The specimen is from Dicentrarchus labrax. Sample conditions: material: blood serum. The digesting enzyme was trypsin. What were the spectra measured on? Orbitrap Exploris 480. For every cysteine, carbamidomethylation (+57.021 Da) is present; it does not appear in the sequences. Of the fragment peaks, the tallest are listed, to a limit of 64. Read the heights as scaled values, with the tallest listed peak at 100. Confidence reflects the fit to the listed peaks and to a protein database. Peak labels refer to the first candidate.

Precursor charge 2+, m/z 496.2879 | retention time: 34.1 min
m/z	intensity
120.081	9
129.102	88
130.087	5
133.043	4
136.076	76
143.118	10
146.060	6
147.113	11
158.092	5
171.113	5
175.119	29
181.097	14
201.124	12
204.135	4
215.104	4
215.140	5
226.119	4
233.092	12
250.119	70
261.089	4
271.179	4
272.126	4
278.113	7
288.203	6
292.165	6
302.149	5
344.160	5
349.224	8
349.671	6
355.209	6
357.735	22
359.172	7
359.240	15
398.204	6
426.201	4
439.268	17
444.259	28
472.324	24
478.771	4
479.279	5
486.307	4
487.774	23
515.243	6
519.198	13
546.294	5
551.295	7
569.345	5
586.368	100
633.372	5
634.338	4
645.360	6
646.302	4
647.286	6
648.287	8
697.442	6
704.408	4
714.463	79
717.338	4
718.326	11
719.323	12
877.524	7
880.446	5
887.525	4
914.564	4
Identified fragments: {"y1": 175.119, "y2": 288.203, "y3": 359.240, "y4": 472.324, "y5": 586.368, "y6": 714.463, "y6 2+": 357.735, "y7": 877.524, "y7 2+": 439.268, "b2": 278.113, "y1-NH3": 158.092, "y2-NH3": 271.179, "y5-NH3": 569.345, "y6-NH3": 697.442, "y6-NH3 2+": 349.224, "b2-NH3": 261.089, "a2": 250.119, "p-NH3 2+": 487.774, "int(YK)": 292.165, "imm Y": 136.076}
What it could be: {"NYKNLALR": "99%"}
Calculated monoisotopic mass: 990.5611 Da | Precursor error: +0.2 ppm | Intensity explained: 57% | Bond coverage: 7 of 7 | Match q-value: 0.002 | From protein: Fucose binding lectin (B5AXH0) | Organism: Dicentrarchus labrax | Precursor neutral mass: 990.561 Da | Peptide ends: one end was not made by the enzyme | Order not shown by the fragments: none